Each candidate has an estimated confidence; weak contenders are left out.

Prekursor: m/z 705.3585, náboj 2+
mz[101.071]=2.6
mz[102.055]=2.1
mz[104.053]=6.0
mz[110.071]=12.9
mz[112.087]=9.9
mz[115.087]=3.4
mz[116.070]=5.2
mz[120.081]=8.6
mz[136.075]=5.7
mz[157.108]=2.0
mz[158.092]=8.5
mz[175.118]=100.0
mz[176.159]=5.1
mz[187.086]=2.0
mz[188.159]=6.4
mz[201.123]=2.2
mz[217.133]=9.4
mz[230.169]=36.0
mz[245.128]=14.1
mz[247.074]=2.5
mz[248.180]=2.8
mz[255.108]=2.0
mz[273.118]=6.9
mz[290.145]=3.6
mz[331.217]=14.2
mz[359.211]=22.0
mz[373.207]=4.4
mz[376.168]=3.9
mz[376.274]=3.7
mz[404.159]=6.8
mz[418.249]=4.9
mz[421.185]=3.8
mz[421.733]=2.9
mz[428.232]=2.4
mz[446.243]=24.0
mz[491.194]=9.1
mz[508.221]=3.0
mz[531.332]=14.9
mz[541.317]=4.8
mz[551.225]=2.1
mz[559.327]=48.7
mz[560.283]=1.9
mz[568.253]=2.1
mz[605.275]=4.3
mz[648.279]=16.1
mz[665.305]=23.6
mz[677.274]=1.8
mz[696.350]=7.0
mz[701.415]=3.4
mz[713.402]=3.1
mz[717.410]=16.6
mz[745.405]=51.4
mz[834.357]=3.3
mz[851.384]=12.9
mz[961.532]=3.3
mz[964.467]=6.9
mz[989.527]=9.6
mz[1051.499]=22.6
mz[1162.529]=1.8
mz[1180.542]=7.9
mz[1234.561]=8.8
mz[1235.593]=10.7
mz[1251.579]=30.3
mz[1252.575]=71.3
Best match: [TMT6plex]-ESLWPFMDR
Confidence in the match: 99%
Elemental formula: C62[13C]4H97N14[15N]O17S
Monoisotopic mass: 1408.7012 Da
Intensity explained: 74%
Source protein: alpha-amylase (NEMVEDRAFT_v1g244710, A7SEK4)
Observed mass: 1408.702 Da
Residues the ladder does not order: none
Identified fragments: 175.118 is y1, 745.405 is b4, 559.327 is b3, 230.169 is tag ion, 446.243 is b2, 665.305 is y5, 1051.499 is y8, 359.211 is b1, 717.410 is a4, 648.279 is y5-17, 531.332 is a3, 331.217 is a1, 245.128 is internal-PF, 851.384 is y6, 1235.593 is b8, 112.087 is imm(R-17), 989.527 is b6, 217.133 is internal-PF-28, 491.194 is internal-PFMD, 120.081 is imm(F), 158.092 is y1-17, 696.350 is precursor-18^2, 273.118 is y2-17, 964.467 is y7, 404.159 is y3-17, 104.053 is imm(M), 418.249 is a2, 541.317 is b3-18, 376.168 is internal-PFM, 421.185 is y3, 290.145 is y2, 961.532 is a6, 834.357 is y6-17, 247.074 is internal-MD, 428.232 is b2-18, 201.123 is internal-SL, 568.253 is y4, 102.055 is imm(E), 551.225 is y4-17, 157.108 is y1-18

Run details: The origin of the sample is Nematostella vectensis. Digestion was done with trypsin. Note that the instrument was Q Exactive.